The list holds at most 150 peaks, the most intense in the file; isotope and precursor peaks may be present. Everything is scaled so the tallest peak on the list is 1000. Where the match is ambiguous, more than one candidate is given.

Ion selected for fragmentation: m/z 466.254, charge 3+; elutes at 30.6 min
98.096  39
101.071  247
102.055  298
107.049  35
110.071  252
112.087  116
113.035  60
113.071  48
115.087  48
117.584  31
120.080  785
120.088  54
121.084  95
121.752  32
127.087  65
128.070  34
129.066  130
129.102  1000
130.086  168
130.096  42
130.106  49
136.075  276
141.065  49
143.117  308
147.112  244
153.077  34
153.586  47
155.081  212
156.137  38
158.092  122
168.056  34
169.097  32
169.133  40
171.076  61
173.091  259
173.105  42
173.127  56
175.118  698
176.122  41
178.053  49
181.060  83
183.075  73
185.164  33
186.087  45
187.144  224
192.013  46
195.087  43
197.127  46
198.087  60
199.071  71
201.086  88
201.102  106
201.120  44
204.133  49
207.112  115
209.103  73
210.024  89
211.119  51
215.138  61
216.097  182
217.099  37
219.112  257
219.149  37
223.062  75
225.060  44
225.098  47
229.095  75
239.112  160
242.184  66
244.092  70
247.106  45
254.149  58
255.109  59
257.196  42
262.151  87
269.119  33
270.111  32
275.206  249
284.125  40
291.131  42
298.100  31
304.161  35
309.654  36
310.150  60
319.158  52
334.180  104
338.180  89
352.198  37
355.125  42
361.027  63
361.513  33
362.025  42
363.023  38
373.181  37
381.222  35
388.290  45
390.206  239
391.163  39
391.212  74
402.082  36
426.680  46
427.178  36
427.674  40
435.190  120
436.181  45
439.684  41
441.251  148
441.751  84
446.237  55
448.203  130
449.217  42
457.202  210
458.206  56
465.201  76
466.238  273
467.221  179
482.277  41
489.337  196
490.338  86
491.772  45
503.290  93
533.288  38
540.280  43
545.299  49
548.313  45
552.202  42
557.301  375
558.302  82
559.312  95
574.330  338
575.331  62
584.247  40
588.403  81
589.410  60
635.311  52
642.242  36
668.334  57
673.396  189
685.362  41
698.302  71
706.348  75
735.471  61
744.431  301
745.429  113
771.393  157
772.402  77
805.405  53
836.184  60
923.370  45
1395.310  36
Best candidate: EATLTHAVALQSR
Probability: 99%
Molecular formula: C59H101N19O20
Calculated monoisotopic mass: 1395.7470 Da
Measured neutral mass: 1395.740 Da
Stretches of unproven order: E1-A2
Fragment annotation: 175.118 y1; 557.301 y5-17; 574.330 y5; 744.431 y7; 102.055 a1; 173.091 a2; 110.071 immonium H; 101.071 immonium Q; 390.206 y3; 673.396 y6; 441.251 y8^2; 158.092 y1-17; 112.087 immonium R-17; 745.429 y7 iso1; 503.290 y4; 201.086 b2; 262.151 y2; 441.751 y8^2 iso1; 558.302 y5-17 iso1; 706.348 b7-18; 391.212 y3 iso1; 183.075 b2-18; 575.331 y5 iso1; 310.150 int THA; 635.311 b6-18; 548.313 y10^2; 491.772 y9^2; 176.122 y1 iso1; 284.125 b3-18; 373.181 y3-17; 352.198 int LTH
Probably mixed in: TNAENEFVTIKK [z=3] - 147.112 y1; 216.097 b2; 275.206 y2; 388.290 y3; 489.337 y4; 588.403 y5; 735.471 y6

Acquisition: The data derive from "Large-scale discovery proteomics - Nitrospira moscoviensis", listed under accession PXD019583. Sample from Nitrospira moscoviensis. Sample conditions: run type: fraction series; strain: M-1; genome: NZ_CP011801.1; material: cells; medium: NOB mineral salts medium with nitrite; setting: membrane bioreactor, steady state; extract: soluble protein fraction, high pH reversed-phase fractionated; fraction: high pH fraction 3. Digest: trypsin. The instrument in this experiment was Q Exactive.